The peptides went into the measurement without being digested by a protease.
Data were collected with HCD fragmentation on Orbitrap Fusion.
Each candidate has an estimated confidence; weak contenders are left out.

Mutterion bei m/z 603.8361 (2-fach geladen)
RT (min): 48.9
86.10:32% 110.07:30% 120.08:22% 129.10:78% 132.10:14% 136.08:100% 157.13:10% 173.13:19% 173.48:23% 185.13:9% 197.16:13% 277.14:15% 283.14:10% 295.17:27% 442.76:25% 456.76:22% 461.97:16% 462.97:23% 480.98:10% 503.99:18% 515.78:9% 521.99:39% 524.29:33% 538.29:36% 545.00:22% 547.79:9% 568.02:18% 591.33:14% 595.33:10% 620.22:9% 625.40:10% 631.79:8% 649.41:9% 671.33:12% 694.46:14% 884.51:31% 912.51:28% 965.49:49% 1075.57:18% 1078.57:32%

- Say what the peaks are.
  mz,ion
132.10,y1 +L
295.17,y2 +Y
965.49,y7
1078.57,y8 +L
912.51,b7
456.76,b7²⁺
1075.57,b8 +Y
538.29,b8²⁺
884.51,a7
86.10,immonium L/I
110.07,immonium H
120.08,immonium F
136.08,immonium Y

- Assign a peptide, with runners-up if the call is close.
  KLHRETFYL
Certainty: 95%

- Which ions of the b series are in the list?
  b7 and b8.